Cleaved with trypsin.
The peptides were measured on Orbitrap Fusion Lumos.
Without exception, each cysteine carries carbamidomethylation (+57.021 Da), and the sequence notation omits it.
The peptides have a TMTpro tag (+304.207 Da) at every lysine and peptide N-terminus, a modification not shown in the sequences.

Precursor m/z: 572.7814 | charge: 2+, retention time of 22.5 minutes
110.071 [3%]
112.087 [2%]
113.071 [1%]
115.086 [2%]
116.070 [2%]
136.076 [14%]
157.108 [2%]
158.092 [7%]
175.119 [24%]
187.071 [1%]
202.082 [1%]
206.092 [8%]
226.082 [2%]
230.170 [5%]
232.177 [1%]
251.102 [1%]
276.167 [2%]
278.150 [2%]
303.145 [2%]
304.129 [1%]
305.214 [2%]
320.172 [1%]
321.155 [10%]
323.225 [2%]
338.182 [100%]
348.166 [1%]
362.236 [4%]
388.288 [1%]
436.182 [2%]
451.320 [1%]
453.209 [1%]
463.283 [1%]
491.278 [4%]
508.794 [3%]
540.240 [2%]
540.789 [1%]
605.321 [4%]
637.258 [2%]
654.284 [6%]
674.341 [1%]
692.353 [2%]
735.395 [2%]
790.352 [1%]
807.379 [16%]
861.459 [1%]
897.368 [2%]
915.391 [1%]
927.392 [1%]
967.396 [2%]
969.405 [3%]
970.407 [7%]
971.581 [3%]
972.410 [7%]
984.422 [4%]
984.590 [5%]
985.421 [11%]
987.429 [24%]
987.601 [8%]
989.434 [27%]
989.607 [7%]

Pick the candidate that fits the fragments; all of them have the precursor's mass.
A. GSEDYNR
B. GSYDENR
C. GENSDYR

GENSDYR, listed as C. b and y ions with a match: 2 for A, 2 for B and 10 for C.

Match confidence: firm
Peak labels: imm R-NH3 at 112.087, imm Y at 136.076, y1-H2O at 157.108, y1-NH3 at 158.092, y1 at 175.119, int NS at 202.082, cleaved tag at 305.214, y2-H2O at 320.172, y2-NH3 at 321.155, y2 at 338.182, b1 at 362.236, y3-NH3 at 436.182, y3 at 453.209, a2 at 463.283, b2 at 491.278, y4 at 540.240, b3 at 605.321, y5-NH3 at 637.258, y5 at 654.284, b4-H2O at 674.341, b4 at 692.353, b5-NH3 at 790.352, b5 at 807.379